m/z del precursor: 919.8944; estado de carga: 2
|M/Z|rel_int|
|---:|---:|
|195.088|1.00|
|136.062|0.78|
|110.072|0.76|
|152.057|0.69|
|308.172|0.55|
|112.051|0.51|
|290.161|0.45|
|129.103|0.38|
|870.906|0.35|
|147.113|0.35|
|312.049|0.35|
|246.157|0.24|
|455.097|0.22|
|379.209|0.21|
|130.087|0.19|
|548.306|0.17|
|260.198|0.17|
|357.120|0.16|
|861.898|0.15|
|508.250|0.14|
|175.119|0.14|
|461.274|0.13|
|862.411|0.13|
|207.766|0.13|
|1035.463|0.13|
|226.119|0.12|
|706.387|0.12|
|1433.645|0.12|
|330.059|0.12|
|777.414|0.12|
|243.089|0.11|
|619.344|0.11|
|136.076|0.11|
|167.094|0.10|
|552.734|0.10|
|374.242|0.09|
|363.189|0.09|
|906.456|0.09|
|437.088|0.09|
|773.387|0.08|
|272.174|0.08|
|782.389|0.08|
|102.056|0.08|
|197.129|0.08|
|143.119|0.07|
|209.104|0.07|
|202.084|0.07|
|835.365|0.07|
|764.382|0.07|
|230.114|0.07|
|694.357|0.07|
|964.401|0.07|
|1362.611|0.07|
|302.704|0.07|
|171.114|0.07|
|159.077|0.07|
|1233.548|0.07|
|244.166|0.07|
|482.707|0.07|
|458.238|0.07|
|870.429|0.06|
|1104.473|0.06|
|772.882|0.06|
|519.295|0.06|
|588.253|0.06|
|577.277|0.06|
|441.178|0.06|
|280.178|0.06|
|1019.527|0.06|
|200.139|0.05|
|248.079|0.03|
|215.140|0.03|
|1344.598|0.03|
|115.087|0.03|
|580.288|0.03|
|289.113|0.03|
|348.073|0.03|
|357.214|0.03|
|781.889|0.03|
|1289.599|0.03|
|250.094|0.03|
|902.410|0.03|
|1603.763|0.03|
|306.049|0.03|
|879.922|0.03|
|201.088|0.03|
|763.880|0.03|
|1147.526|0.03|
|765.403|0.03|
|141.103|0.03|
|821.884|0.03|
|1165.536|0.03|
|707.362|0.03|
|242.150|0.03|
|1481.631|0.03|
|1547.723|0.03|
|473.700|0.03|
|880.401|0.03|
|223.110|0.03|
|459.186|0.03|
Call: HGIAES[+79.9663]EEEASASSNLK
Reliability: high
Modifications: phosphorylation on S6; Molecular formula: C71H116N21O34P; Calculated monoisotopic mass: 1837.7731 Da; Observed mass: 1837.774 Da; Stretches of unproven order: H1-G2, S6-E8, A10-S11
Peaks accounted for: 102.056 Imm-E; 110.072 Imm-H; 129.103 y1-H2O; 130.087 y1-NH3; 143.119 int(GI-CO); 147.113 y1; 159.077 int(AS); 167.094 a2; 171.114 int(GI); 195.088 b2; 201.088 int(AE); 202.084 int(SN); 230.114 int(ASA); 242.150 int(GIA); 260.198 y2; 280.178 a3; 289.113 int(SSN); 290.161 b3-H2O; 308.172 b3; 357.214 y3-NH3; 374.242 y3; 379.209 b4; 461.274 y4; 482.707 b9-H3PO4^2+; 508.250 b5; 548.306 y5; 577.277 b6-H3PO4; 619.344 y6; 777.414 y8; 835.365 b8-H3PO4; 870.906 parent-H3PO4^2+; 906.456 y9; 964.401 b9-H3PO4; 1147.526 y11-NH3; 1362.611 y13-H3PO4; 1433.645 y14-H3PO4; 1481.631 b15-H3PO4; 1603.763 y16-H3PO4

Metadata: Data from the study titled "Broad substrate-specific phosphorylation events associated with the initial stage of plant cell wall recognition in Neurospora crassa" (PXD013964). The biological material was derived from Neurospora crassa. The sample: strain: FGSC 2489; genotype: wild type; medium: Vogel's salts, pre-grown on 2% sucrose; treatment: D-xylose; dose: 2 mM; time: 2 minute; extract: IMAC phosphopeptide enrichment. Analysis was carried out on Q Exactive.